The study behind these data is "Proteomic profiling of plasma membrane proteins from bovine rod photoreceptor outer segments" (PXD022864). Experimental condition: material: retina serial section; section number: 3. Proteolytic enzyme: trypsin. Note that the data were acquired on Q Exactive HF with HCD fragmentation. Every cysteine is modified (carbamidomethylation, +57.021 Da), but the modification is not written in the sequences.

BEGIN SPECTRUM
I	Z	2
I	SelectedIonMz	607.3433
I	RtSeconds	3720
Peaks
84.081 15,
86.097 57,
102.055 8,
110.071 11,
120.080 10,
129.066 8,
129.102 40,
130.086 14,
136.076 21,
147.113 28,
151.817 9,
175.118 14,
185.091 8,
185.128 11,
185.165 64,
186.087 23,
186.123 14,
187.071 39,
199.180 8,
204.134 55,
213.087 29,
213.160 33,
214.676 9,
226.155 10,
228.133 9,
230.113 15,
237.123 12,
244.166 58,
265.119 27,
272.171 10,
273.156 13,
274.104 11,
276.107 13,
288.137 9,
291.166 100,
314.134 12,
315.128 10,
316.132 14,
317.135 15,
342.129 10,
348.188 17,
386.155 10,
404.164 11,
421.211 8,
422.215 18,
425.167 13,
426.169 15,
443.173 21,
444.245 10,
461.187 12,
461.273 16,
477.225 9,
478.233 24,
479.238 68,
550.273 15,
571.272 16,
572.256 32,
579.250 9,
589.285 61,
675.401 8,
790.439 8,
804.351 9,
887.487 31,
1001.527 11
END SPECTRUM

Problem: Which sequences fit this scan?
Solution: VINPDTIISGGK (firm, 98%)

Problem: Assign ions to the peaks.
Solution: 185.165 a2, 86.097 imm L/I, 204.134 y2, 129.102 y1-H2O, 213.160 b2, 887.487 y9, 147.113 y1, 348.188 y4, 461.273 y5, 84.081 imm K-NH3, 130.086 y1-NH3, 186.123 y2-H2O, 314.134 int PDT, 1001.527 y10, 444.245 y9^2+, 675.401 y7, 790.439 y8

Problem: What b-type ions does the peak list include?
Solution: b2.

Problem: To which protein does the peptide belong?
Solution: Isoleucine--tRNA ligase, mitochondrial (Iars2, Q8BIJ6, Mus musculus), residues 672 to 683.

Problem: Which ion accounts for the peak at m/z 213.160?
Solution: Identity of m/z 213.160: b2 - the first 2 residues (VI), charge 1+.

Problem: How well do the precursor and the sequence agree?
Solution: The computed m/z is 607.3430; the error is therefore +0.5 ppm.